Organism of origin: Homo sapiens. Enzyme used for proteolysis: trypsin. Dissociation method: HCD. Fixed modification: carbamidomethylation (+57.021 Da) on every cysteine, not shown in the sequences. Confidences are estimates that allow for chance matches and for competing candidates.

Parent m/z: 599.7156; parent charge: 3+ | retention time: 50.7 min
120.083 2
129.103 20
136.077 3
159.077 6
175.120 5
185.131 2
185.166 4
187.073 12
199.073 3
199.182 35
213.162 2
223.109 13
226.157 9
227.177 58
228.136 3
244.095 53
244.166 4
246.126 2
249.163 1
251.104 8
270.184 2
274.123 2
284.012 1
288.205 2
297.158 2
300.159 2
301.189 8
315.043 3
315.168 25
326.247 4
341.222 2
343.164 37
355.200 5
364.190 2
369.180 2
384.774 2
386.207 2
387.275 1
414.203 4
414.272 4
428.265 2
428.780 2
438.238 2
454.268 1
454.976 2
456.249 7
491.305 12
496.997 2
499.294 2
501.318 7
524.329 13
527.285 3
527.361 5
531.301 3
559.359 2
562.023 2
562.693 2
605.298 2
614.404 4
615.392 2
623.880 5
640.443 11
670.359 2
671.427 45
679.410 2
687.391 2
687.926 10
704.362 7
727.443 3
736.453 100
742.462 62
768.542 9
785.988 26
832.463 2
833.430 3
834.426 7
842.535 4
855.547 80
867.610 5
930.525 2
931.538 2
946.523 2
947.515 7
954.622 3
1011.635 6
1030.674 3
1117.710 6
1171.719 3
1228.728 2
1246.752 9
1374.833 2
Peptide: LLVPKESYVKLLIGPK [almost certain, 99%]
Modifications: none | Mass error: +4.1 ppm
Peak identities: 129.103 = y1-H2O; 136.077 = imm(Y); 199.182 = a2; 226.157 = y2-H2O; 227.177 = b2; 244.166 = y2; 301.189 = y3; 326.247 = b3; 355.200 = internal PKE; 384.774 = y7++; 414.272 = y4; 454.268 = internal VPKE; 491.305 = y13+++; 524.329 = y14+++; 527.361 = y5; 559.359 = y10++; 562.023 = y15+++; 605.298 = internal PKESY; 623.880 = y11++; 640.443 = y6; 679.410 = y12-NH3++; 687.926 = y12++; 704.362 = internal PKESYV; 727.443 = y13-H2O++; 736.453 = y13++; 768.542 = y7; 785.988 = y14++; 842.535 = y15++; 867.610 = y8; 930.525 = b8; 1030.674 = y9; 1117.710 = y10; 1228.728 = y11-H2O; 1246.752 = y11; 1374.833 = y12